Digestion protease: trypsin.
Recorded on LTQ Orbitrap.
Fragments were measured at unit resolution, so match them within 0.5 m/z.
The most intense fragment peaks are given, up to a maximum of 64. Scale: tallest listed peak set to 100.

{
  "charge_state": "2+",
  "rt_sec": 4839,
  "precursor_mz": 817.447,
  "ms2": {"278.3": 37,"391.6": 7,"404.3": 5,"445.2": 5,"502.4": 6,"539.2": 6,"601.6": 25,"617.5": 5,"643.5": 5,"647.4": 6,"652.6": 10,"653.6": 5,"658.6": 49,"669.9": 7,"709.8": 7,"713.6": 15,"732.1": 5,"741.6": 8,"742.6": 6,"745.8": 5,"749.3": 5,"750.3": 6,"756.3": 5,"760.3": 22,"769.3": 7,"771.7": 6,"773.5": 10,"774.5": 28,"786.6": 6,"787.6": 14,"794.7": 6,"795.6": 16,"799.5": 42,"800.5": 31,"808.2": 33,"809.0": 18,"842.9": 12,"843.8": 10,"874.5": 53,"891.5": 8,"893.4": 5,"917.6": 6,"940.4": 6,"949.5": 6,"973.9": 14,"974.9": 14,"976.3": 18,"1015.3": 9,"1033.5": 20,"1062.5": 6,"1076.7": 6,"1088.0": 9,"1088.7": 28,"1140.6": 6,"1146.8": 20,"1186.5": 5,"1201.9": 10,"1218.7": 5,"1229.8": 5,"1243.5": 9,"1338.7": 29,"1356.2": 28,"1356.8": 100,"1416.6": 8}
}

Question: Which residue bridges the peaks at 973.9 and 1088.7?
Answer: Measured gap 114.8 versus residue mass 115.0: a match to aspartate (D).

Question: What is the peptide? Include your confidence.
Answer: IGDFIDVSEGPLIPR(+6.02)
Confidence in the match: 0.99
Competing matches: none

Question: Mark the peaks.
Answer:
278.3: y(2)
391.6: y(3)
601.6: y(5)
643.5: b(6)-H2O
658.6: y(6)
760.3: b(7)
787.6: y(7)
808.2: p-H2O²⁺
874.5: y(8)
973.9: y(9)
1033.5: b(10)
1088.7: y(10)
1201.9: y(11)
1243.5: b(12)
1338.7: b(13)-H2O
1356.8: b(13)

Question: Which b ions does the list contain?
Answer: b7, b10, b12 and b13.

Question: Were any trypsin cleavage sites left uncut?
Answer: No missed sites.

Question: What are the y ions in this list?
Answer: y2, y3, y5, y6, y7, y8, y9, y10 and y11.

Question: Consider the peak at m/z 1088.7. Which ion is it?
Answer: The identity of the m/z 1088.7 peak is y(10): the last 10 residues (DVSEGPLIPR), charge 1+.